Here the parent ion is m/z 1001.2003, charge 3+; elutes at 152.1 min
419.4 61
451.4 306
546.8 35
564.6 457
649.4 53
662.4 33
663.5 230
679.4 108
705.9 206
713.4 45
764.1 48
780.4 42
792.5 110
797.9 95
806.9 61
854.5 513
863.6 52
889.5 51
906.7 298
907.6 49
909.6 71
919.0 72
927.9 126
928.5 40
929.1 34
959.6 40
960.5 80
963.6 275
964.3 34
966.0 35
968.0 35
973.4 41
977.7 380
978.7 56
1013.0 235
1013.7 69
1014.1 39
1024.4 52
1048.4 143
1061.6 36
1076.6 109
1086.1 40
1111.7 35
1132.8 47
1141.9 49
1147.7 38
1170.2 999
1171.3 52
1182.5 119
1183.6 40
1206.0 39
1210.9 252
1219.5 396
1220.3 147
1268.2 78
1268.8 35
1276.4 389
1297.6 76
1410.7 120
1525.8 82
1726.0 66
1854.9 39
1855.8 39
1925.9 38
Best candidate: [TMTpro]-NFLTEDSADLDSIEAVANEVLK[TMTpro] [secure, 99%]
Mods: a TMTpro tag on the N-terminus and a TMTpro tag on K22 | Molecular formula: C119[13C]14H215N27[15N]4O46 | Precursor mass error: +0.1 ppm | Explained intensity: 87% | Backbone bonds with an ion: 19 of 21 | Taxon: Mus musculus | Measured neutral mass: 3000.579 Da | Residues whose order the peaks leave open: F2-L3, S7-A8
Explained peaks: 451.4 is y_1, 564.6 is y_2, 663.5 is y_3, 792.5 is y_4, 906.7 is y_5, 977.7 is y_6, 1076.6 is y_7, 1147.7 is y_8, 419.4 is b_1, 679.4 is b_3, 780.4 is b_4, 909.6 is b_5, 1024.4 is b_6, 1182.5 is b_8, 1297.6 is b_9, 1410.7 is b_10, 705.9 is b_10++, 1525.8 is b_11, 806.9 is b_12++, 1726.0 is b_13, 863.6 is b_13++, 1854.9 is b_14, 927.9 is b_14++, 1925.9 is b_15, 963.6 is b_15++, 1013.0 is b_16++, 1048.4 is b_17++, 1170.2 is b_19++, 1219.5 is b_20++, 1276.4 is b_21++, 889.5 is y_5-NH3, 959.6 is y_6-H2O, 960.5 is y_6-NH3, 662.4 is b_3-NH3, 797.9 is b_12-H2O++, 854.5 is b_13-H2O++, 919.0 is b_14-H2O++, 1210.9 is b_20-H2O++, 907.6 is y_5 isotope, 978.7 is y_6 isotope, 1183.6 is b_8 isotope, 1855.8 is b_14 isotope

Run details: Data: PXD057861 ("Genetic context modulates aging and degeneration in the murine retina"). The sample derives from Mus musculus. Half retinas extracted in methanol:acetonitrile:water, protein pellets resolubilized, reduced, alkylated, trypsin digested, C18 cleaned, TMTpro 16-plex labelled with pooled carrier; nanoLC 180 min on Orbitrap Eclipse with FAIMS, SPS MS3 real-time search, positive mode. Digestion was done with trypsin. Recorded with CID fragmentation (instrument: Orbitrap Eclipse). Expect fragment mass errors of up to 0.5 m/z.